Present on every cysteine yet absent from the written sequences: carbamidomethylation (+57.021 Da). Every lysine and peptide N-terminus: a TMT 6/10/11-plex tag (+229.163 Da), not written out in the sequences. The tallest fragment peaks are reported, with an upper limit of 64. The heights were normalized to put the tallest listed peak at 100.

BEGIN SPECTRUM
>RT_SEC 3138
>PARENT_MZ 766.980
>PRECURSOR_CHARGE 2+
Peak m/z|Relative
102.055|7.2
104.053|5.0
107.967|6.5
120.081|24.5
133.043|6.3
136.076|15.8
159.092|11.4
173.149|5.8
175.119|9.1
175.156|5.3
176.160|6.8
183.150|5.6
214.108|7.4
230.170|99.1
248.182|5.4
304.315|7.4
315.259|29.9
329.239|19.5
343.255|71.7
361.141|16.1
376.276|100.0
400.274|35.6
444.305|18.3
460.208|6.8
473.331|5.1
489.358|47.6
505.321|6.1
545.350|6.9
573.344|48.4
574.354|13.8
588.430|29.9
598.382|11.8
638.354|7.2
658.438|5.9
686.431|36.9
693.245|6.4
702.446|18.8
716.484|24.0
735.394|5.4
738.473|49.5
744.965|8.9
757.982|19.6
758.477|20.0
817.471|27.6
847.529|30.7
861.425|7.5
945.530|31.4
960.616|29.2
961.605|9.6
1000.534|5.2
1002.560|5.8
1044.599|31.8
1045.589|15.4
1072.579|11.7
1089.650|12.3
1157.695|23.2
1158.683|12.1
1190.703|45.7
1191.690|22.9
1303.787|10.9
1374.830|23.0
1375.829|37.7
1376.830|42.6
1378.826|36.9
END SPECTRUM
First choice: ITELMQVLK
How sure: firm, 99%
Other possibilities: -
Bond coverage: 8 of 8; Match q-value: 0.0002; Protein match: ATP-binding cassette sub-family D member 3 (Abcd3, P16970); Position in protein: 391-399; Protein's organism: Rattus norvegicus; Observed mass: 1531.945 Da; Order taken from the database: none
Ions assigned:
102.055: imm. E
104.053: imm. M
230.170: tag ion
315.259: a1
343.255: b1
376.276: y1
444.305: b2
489.358: y2
545.350: a3
573.344: b3
588.430: y3
658.438: a4
686.431: b4
716.484: y4
757.982: prec-H2O^2+
817.471: b5
847.529: y5
945.530: b6
960.616: y6
1044.599: b7
1089.650: y7
1157.695: b8
1190.703: y8

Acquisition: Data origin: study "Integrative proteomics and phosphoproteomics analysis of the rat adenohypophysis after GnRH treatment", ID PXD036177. Organism of origin: Rattus norvegicus. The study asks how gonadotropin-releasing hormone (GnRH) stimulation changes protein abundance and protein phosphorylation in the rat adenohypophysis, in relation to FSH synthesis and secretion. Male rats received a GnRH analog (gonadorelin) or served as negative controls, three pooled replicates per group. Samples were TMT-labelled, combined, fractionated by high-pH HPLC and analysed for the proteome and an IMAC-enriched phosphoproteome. Peptides were produced with trypsin as the protease. MS2 spectra: HCD, acquired on Q Exactive HF.